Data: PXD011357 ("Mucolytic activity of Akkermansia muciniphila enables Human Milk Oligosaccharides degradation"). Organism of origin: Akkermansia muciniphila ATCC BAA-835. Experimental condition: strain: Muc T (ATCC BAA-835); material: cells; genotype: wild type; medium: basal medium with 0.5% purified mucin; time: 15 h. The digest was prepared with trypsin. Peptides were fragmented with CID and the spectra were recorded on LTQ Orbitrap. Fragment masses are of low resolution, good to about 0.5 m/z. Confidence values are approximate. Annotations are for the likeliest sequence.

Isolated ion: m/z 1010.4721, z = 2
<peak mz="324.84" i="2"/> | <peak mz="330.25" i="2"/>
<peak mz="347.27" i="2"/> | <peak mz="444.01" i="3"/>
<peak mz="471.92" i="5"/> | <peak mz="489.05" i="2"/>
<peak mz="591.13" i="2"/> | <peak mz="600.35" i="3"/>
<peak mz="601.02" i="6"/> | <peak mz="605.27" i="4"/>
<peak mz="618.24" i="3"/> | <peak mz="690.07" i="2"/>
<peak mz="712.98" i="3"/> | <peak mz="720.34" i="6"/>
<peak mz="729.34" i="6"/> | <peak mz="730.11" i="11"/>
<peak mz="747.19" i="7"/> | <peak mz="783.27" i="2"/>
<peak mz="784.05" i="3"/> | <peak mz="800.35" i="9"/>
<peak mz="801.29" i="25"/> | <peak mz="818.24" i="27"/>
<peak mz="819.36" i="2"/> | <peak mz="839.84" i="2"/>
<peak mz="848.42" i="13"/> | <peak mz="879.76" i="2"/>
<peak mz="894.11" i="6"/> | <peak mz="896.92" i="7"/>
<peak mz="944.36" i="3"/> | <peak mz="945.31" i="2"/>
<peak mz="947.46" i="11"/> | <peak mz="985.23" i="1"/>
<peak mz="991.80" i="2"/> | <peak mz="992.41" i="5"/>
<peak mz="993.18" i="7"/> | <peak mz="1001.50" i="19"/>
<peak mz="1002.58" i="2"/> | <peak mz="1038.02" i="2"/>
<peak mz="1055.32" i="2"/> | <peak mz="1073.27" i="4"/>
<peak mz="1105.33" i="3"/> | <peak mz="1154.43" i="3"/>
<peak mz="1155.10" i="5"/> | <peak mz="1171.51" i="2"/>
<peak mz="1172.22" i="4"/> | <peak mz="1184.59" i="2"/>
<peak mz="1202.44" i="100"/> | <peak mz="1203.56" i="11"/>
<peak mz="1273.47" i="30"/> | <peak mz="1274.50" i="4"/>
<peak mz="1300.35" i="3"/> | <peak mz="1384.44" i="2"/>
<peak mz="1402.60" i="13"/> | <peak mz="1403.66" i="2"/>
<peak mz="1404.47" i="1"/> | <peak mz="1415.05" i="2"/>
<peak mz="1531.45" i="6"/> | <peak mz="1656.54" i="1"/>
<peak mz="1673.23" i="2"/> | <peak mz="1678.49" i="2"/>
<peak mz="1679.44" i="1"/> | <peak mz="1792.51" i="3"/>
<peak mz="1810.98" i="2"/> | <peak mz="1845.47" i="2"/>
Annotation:
471.92: b4-NH3
600.35: b5-H2O
601.02: b5-NH3
605.27: y5
618.24: b5
720.34: y6
729.34: b6-H2O
730.11: b6-NH3
747.19: b6
800.35: b7-H2O
801.29: b7-NH3
818.24: b7
819.36: b7 iso1
848.42: y7
896.92: y16²⁺
947.46: y8
1001.50: p-H2O²⁺
1055.32: b10-H2O
1073.27: b10
1105.33: y10
1154.43: b11-H2O
1202.44: y11
1203.56: y11 iso1
1273.47: y12
1274.50: y12 iso1
1300.35: b12
1384.44: y13-H2O
1402.60: y13
1403.66: y13 iso1
1531.45: y14
1678.49: y15
1679.44: y15 iso1
1792.51: y16
First choice: QVNFEEAPSAVQDEETAR [99%]
Chemical formula: C84H130N24O34
Calculated monoisotopic mass: 2018.9181 Da
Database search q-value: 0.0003
Organism: Akkermansia muciniphila